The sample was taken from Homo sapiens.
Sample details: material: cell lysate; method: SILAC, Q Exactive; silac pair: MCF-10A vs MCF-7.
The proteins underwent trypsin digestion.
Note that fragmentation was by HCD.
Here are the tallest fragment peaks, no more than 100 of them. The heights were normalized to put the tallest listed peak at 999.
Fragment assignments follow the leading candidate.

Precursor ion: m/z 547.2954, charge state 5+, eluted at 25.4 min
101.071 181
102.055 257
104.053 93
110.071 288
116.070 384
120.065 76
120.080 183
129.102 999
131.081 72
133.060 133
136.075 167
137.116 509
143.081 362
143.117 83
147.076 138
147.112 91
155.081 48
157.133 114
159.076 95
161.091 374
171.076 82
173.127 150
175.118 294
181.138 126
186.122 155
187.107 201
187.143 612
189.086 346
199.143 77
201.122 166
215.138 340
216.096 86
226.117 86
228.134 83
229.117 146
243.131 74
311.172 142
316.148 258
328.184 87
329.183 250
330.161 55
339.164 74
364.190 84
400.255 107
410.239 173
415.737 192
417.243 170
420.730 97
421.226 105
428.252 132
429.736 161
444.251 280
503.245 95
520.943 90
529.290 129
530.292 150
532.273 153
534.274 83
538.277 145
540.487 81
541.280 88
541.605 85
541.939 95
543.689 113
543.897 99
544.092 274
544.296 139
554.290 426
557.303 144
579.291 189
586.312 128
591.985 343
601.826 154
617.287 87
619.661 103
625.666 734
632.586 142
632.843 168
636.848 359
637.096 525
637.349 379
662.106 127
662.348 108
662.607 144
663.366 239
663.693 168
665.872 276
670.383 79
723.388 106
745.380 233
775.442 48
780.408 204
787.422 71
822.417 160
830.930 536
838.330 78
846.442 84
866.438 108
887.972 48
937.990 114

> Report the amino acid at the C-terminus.
It is arginine (R).

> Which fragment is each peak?
175.118,y1 +R
417.243,y3 +IE
532.273,y4 +D
601.826,y10++
665.872,y11++ +K
444.251,y11+++
723.388,y12++ +D
780.408,y13++ +N
830.930,y14++ +T
554.290,y14+++
591.985,y15+++ +I
937.990,y16++ +T
625.666,y16+++
663.366,y17+++ +I
189.086,b2 +ST
503.245,b5 +GKE
617.287,b6 +N
745.380,b7 +K
429.736,b8++ +I
822.417,y14-NH3++
171.076,b2-H2O
364.190,b7-H2O++
420.730,b8-H2O++
421.226,b8-NH3++
161.091,a2
543.689,p-H2O^5
311.172,int. ITN-H2O
329.183,int. ITN
102.055,imm. E

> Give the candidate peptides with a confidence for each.
STGKENKITITNDKGRLSKEDIER
Confidence: 0.99

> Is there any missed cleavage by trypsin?
Yes: after K4, K7, K14, R16 and K19 (5 in all).